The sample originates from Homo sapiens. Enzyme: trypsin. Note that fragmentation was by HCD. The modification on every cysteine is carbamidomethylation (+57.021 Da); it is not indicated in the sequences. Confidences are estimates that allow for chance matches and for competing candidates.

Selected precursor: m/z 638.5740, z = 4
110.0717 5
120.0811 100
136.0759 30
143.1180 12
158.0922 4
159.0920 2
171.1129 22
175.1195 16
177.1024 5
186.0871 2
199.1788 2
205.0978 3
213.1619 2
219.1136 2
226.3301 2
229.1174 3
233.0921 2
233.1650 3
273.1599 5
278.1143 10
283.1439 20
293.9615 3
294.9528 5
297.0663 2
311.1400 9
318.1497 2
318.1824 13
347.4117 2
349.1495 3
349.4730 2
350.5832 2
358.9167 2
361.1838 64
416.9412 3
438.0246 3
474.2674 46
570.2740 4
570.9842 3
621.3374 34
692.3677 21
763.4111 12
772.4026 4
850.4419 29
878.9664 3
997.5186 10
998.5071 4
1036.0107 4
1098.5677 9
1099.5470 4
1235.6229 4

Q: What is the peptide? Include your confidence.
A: LGFYNAETLAHVHTFSAAFLGER, confident

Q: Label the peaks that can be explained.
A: 175.1195 y(1)+ | 361.1838 y(3)+ | 474.2674 y(4)+ | 621.3374 y(5)+ | 692.3677 y(6)+ | 763.4111 y(7)+ | 850.4419 y(8)+ | 997.5186 y(9)+ | 1098.5677 y(10)+ | 1235.6229 y(11)+ | 878.9664 y(16)++ | 1036.0107 y(19)++ | 171.1129 b(2)+ | 318.1824 b(3)+ | 158.0922 y(1)-NH3+ | 143.1180 a(2)+ | 177.1024 internal GF-CO | 186.0871 internal NA | 205.0978 internal GF | 219.1136 internal AF | 278.1143 internal YN | 283.1439 internal FY-CO | 311.1400 internal FY | 349.1495 internal YNA | 110.0717 imm. H | 120.0811 imm. F | 136.0759 imm. Y

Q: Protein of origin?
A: E3 ubiquitin-protein ligase TRIM41 (TRIM41, Q8WV44), residues 590 to 612.

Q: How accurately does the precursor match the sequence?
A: The calculated m/z equals 638.5737; accordingly, the error equals +0.5 ppm.